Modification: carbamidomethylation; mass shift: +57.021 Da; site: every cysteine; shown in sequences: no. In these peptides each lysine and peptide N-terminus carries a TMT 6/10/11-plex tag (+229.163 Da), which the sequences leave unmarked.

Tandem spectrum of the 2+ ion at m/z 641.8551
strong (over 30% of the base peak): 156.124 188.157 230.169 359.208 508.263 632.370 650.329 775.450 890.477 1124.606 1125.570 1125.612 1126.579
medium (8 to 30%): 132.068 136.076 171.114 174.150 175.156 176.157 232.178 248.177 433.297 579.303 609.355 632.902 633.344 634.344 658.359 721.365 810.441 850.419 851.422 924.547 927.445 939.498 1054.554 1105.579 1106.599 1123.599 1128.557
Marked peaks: Imm-Y = 136.076, cleaved tag = 230.169, y2 = 433.297, b2 = 508.263, b3 = 579.303, precursor-NH3²⁺ = 633.344, b4 = 650.329, b5 = 721.365, y6 = 775.450, b6 = 850.419, y7 = 890.477
Proposed sequence: YDAAAEGK
ID confidence: 99%
Modified residues: only the fixed ones; Formula: C51[13C]8H93N11[15N]2O18; Error: -1.1 ppm; Matched intensity: 31%; Bonds covered: 6 of 7; Measured neutral mass: 1281.696 Da

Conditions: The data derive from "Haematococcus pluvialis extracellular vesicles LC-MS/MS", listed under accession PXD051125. Conditions of this sample: organism: Haematococcus pluvialis; material: extracellular vesicles from culture medium; treatment: high light (350 µmol/m2/s) and sodium acetate (45 mM) stress; extract: exosome protein extraction kit, tryptic peptides; method: TMT labelling, HPLC fractionation, LC-MS/MS. Digestion of the proteins employed trypsin.